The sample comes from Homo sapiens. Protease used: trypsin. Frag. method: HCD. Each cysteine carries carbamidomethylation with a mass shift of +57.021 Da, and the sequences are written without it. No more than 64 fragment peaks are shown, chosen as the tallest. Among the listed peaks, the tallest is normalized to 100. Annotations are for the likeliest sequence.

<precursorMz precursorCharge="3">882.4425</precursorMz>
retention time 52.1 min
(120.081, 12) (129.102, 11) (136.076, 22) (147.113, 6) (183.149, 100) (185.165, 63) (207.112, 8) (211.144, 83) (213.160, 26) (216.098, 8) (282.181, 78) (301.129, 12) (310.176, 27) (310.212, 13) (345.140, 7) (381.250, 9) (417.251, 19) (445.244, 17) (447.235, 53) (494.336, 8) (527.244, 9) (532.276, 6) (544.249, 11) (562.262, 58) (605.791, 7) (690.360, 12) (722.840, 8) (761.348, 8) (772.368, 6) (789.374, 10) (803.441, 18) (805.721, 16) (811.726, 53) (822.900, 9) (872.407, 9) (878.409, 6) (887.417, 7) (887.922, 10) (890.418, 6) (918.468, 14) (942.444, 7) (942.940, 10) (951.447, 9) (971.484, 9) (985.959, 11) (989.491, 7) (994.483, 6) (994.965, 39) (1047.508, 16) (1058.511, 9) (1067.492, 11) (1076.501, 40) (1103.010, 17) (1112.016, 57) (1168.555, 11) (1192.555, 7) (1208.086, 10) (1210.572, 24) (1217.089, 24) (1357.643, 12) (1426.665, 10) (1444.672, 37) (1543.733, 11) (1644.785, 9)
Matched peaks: 147.113 y1+; 310.176 y2+; 447.235 y3+; 562.262 y4+; 690.360 y5+; 803.441 y6+; 918.468 y7+; 1047.508 y8+; 1210.572 y9+; 605.791 y9++; 1357.643 y10+; 1444.672 y11+; 722.840 y11++; 1543.733 y12+; 772.368 y12++; 1644.785 y13+; 822.900 y13++; 887.417 y14++; 951.447 y15++; 994.965 y16++; 1076.501 y17++; 1112.016 y18++; 1217.089 y20++; 811.726 y20+++; 213.160 b2+; 310.212 b3+; 494.336 b5+; 129.102 y1-H2O+; 544.249 y4-H2O+; 1192.555 y9-H2O+; 1426.665 y11-H2O+; 878.409 y14-H2O++; 942.444 y15-H2O++; 942.940 y15-NH3++; 985.959 y16-H2O++; 1067.492 y17-H2O++; 1103.010 y18-H2O++; 1208.086 y20-H2O++; 185.165 a2+; 183.149 LP-CO internal; 211.144 LP internal; 216.098 SQ internal; 282.181 PLA internal; 301.129 HY internal; 345.140 SQE internal; 445.244 PLAY internal; 532.276 PLAYS internal; 120.081 immonium F; 136.076 immonium Y; 887.922 y14++ 13C
Potential peptides:
* VLPLAYSQETVSFYEDLKN[Deamidated]HYK (99%)
Modifications: deamidation on N19; Calculated monoisotopic mass: 2644.3061 Da; Mass error: -0.2 ppm; Source protein: Multiple inositol polyphosphate phosphatase 1 (MINPP1, Q9UNW1); Location: 442-463; Protein's organism: Homo sapiens; Measured neutral mass: 2644.306 Da; Order not fixed by the main ion series: V1-L2